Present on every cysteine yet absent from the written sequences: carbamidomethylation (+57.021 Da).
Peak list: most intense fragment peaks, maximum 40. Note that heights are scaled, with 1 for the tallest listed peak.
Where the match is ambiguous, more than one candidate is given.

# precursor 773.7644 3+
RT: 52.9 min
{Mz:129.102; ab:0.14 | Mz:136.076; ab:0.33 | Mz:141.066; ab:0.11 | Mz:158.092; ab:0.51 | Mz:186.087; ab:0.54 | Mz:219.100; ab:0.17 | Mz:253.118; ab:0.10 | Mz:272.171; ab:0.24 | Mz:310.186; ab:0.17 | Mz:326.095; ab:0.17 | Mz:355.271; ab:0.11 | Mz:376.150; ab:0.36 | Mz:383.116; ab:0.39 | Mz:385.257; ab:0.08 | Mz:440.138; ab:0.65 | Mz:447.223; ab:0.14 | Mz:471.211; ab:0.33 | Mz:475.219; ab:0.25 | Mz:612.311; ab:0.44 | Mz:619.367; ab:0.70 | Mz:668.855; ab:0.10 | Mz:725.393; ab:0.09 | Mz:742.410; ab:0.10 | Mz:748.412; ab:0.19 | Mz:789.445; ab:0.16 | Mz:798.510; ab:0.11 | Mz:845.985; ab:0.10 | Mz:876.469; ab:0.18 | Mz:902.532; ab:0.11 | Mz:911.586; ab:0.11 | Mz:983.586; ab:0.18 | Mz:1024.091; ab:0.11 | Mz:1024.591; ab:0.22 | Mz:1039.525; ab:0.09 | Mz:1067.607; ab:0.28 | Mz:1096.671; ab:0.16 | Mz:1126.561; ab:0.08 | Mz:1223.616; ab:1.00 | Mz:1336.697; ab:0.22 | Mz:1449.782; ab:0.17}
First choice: NASGSVILKILPSYQEPHLPR (confidence 99%)
Mods: none | Formula: C105H171N29O30 | Calculated monoisotopic mass: 2318.2747 Da | Matched intensity: 69% | Organism: Homo sapiens | Precursor neutral mass: 2318.271 Da | Stretches of unproven order: N1-A2, G4-V6, P17-H18, P20-R21
Interpreted peaks: {"1223.616": "y10", "619.367": "y5", "186.087": "b2", "158.092": "a2", "612.311": "y10^2", "136.076": "immonium Y", "1067.607": "y19^2", "272.171": "y2", "1336.697": "y11", "1024.591": "y18^2+i", "748.412": "y6", "983.586": "b10", "876.469": "y7", "310.186": "y5^2", "1449.782": "y12", "789.445": "y13^2", "1096.671": "b11", "902.532": "y15^2", "1024.091": "y18^2", "355.271": "int ILK", "668.855": "y11^2", "845.985": "y14^2", "742.410": "b8", "725.393": "y12^2", "1039.525": "y8", "1126.561": "y9", "385.257": "y3"}

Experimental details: The specimen is from Homo sapiens. The peptides result from digestion with trypsin. The peptide ions were fragmented by HCD.